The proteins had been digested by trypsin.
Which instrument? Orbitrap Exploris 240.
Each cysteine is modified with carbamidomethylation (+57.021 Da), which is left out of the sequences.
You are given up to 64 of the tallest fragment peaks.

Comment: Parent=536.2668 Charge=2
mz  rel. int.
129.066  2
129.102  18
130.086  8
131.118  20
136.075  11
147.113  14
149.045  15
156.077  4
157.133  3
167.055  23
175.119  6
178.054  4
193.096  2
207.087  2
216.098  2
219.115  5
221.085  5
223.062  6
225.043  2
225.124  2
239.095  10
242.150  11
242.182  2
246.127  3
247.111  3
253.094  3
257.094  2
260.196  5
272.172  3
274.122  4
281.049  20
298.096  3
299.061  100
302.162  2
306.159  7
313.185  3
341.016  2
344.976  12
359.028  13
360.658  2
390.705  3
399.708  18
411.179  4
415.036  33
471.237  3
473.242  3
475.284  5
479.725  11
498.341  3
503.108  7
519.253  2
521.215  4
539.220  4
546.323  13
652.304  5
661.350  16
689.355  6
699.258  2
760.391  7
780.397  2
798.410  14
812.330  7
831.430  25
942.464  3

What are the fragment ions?
y1 +K 147.113
y2 +I 260.196
y4 +SQ 475.284
y5 +A 546.323
y6 +D 661.350
y7 +H 798.410
y7²⁺ 399.708
y8²⁺ +C 479.725
b2 +LC 274.122
b3 +H 411.179
b7 812.330
y1-H2O 129.102
y1-NH3 130.086
y7-H2O 780.397
y7-H2O²⁺ 390.705
a2 246.127

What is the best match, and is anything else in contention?
LCHDASQIK
ID confidence: near certain, 99%